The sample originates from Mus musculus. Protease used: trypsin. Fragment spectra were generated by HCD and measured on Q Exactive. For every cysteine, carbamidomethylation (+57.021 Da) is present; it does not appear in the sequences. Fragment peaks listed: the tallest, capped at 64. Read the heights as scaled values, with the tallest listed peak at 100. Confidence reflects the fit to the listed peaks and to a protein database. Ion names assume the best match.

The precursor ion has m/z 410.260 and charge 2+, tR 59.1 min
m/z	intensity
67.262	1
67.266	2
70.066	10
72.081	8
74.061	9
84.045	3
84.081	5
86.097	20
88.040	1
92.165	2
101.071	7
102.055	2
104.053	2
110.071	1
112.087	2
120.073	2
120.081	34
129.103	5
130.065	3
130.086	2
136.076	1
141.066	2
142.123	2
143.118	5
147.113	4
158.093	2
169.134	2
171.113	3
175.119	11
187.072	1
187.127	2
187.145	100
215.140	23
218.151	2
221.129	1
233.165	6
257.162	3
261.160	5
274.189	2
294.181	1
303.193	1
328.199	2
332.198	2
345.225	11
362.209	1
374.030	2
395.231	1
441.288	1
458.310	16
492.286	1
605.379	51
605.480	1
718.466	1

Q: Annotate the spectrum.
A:
* 72.08 = imm(V)
* 74.06 = a1+
* 86.10 = imm(L/I)
* 112.09 = imm(R-NH3)
* 120.08 = imm(F)
* 143.12 = int AV-CO
* 158.09 = y1-NH3+
* 171.11 = int AV
* 175.12 = y1+
* 187.15 = a2+
* 215.14 = b2+
* 233.17 = int LF-CO
* 257.16 = y2-NH3+
* 261.16 = int LF
* 274.19 = y2+
* 303.19 = y5++
* 328.20 = y3-NH3+
* 332.20 = int FLA
* 345.23 = y3+
* 362.21 = b3+
* 441.29 = y4-NH3+
* 458.31 = y4+
* 605.38 = y5+
* 718.47 = y6+

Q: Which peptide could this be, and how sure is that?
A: TLFLAVR
ID confidence: firm, 99%
Other possibilities: none

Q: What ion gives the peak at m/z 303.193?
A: m/z 303.193 corresponds to y5++, i.e. the last 5 residues (FLAVR), charge 2+.

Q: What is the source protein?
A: Activator of 90 kDa heat shock protein ATPase homolog 1 (Ahsa1, Q8BK64), residues 42 to 48.